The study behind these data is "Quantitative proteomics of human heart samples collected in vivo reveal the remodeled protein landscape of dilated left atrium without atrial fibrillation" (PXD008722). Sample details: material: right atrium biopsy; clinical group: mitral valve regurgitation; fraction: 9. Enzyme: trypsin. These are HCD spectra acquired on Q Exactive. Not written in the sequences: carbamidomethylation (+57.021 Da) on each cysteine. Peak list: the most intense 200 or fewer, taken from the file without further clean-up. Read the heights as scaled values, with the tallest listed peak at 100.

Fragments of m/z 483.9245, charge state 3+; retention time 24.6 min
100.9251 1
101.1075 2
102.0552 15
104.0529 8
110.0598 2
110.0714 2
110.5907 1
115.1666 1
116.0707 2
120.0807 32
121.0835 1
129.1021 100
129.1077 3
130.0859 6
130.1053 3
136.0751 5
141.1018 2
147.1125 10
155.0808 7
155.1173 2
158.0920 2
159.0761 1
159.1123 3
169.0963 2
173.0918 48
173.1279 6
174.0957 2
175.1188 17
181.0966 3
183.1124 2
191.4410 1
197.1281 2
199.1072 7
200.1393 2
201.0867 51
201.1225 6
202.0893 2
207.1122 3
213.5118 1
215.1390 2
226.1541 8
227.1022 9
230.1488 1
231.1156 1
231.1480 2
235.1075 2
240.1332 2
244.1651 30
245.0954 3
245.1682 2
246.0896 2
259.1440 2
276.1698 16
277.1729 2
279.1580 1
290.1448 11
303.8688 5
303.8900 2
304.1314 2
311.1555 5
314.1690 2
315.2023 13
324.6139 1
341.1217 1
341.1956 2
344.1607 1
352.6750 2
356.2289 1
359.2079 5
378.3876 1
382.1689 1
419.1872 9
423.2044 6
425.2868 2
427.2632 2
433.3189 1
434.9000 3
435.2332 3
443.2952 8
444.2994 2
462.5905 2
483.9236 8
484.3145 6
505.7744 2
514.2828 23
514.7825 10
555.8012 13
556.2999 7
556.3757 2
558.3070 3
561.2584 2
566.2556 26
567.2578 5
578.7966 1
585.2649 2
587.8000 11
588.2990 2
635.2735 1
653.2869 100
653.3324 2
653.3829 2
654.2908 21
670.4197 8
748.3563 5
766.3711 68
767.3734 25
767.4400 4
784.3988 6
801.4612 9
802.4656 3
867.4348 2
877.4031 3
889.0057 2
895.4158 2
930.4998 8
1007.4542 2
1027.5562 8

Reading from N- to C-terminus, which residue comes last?
Lysine (K).

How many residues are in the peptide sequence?
12 residues.

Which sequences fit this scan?
  FKM[Oxidation]PEMNIKAPK: 99%

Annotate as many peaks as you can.
129.1021: y1-H2O, 120.0807: imm. F, 244.1651: y2, 514.2828: y9^2+, 276.1698: b2, 102.0552: imm. E, 555.8012: y10-CH4SO^2+, 315.2023: y3, 587.8000: y10^2+, 147.1125: y1, 514.7825: y9^2+ 13C, 801.4612: y7, 226.1541: y2-H2O, 104.0529: imm. M, 670.4197: y6, 1027.5562: y9, 443.2952: y4, 483.9236: precursor^3+, 930.4998: y8, 556.2999: y10-CH4SO^2+ 13C, 130.0859: y1-NH3, 423.2044: b3, 359.2079: b3-CH4SO, 130.1053: y1-H2O 13C, 802.4656: y7 13C, 434.9000: y11^3+, 435.2332: y11^3+ 13C, 462.5905: precursor-CH4SO^3+, 427.2632: internal NIKA, 505.7744: y9-NH3^2+, 556.3757: y5, 588.2990: y10^2+ 13C, 1007.4542: b8, 259.1440: b2-NH3, 585.2649: internal PEMNI, 277.1729: b2 13C, 245.1682: y2 13C, 444.2994: y4 13C, 425.2868: y4-H2O, 101.1075: imm. K, 356.2289: internal NIK, 578.7966: y10-H2O^2+, 121.0835: imm. F 13C